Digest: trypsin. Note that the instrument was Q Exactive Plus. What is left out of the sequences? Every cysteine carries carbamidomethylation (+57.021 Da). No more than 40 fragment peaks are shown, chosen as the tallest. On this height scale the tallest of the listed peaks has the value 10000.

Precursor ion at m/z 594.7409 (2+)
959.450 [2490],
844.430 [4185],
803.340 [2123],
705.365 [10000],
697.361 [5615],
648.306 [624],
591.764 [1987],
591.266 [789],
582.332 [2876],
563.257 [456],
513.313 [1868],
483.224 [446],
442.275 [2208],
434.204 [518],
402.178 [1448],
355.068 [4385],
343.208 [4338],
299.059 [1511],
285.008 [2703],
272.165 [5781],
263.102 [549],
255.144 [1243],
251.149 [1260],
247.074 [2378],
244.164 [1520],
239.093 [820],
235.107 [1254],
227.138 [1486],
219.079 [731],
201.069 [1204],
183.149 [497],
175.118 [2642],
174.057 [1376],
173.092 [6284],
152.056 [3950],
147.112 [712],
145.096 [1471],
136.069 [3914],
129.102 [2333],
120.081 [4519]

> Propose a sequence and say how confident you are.
MDFDS[+79.9663]AVAPR (99%)

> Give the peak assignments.
* 120.08 = immonium F
* 175.12 = y1
* 219.08 = a2
* 247.07 = b2
* 255.14 = y2-NH3
* 343.21 = y3
* 442.28 = y4
* 513.31 = y5
* 582.33 = y6-H3PO4
* 697.36 = y7-H3PO4
* 844.43 = y8-H3PO4
* 959.45 = y9-H3PO4

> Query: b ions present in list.
b2.